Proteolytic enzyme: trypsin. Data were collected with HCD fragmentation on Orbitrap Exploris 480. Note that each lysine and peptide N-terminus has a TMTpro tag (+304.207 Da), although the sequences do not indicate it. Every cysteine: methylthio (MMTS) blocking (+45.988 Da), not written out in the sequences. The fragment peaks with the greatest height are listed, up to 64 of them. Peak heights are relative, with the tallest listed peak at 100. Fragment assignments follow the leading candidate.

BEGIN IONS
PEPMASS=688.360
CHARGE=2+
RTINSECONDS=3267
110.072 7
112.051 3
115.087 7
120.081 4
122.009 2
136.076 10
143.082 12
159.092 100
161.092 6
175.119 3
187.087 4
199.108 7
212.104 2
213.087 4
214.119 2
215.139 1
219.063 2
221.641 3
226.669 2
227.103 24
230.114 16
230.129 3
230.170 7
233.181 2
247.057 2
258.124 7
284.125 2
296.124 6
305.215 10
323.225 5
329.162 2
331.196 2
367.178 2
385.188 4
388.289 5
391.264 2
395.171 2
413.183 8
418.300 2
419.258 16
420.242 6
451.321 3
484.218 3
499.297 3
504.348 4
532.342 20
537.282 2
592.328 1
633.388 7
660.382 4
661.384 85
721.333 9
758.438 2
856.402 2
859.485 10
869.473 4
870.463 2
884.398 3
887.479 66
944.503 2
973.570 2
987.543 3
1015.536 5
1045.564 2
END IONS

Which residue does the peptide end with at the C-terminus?
Alanine, written A.

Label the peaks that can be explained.
y(2) +AA (161.092), b(1) +N (419.258), b(2) +L (532.342), b(3) +E (661.384), b(4) +P (758.438), b(5) +E (887.479), y(2)-H2O (143.082), y(3)-H2O (214.119), b(5)-H2O (869.473), a(1) (391.264), a(2) (504.348), a(3) (633.388), a(5) (859.485), internal EP-CO (199.108), internal EP (227.103), internal WA-CO (230.129), internal WA (258.124), internal WAA (329.162), internal PEW-H2O (395.171), internal PEW (413.183), internal PEWA (484.218), Imm-W (159.092), cleaved tag (305.215)

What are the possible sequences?
NLEPEWAAAA, 99%

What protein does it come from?
Protein disulfide-isomerase A6 (PDIA6, Q15084), residues 195 to 204.

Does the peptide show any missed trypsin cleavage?
No missed cleavages.

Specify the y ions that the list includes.
y2.